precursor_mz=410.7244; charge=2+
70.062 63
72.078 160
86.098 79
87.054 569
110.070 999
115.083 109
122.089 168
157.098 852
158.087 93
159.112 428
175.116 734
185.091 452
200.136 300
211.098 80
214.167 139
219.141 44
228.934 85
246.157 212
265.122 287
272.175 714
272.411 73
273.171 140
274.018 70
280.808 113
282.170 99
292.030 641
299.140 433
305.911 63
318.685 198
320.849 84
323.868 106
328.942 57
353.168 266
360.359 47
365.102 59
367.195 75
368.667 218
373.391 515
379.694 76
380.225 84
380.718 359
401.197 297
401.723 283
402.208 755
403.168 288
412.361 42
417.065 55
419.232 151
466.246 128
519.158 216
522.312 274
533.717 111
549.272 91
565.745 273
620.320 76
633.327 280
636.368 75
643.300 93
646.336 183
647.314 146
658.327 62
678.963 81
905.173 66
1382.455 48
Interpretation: [+27.9949]-GVNLHPR - 75%
Observed mass: 819.434 Da
Matched peaks: y1 (175.116); y2 (272.175); y4 (522.312); y5 (636.368); y5^2 (318.685); b2 (185.091); b3 (299.140); b5 (549.272); b6 (646.336); a2 (157.098); prec-H2O^2 (401.723); prec-NH3^2 (402.208); imm V (72.078); imm L/I (86.098); imm H (110.070)

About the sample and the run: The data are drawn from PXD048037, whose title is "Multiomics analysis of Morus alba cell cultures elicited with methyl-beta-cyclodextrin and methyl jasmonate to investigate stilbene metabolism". Species of origin: Morus alba. Recorded for this sample: material: suspension culture cells; extract: total protein, phenol extraction, tryptic digest; time: 72 h. Peptides were generated by digestion with trypsin. Instrument = 6550 iFunnel Q-TOF LC/MS; fragmentation = CID.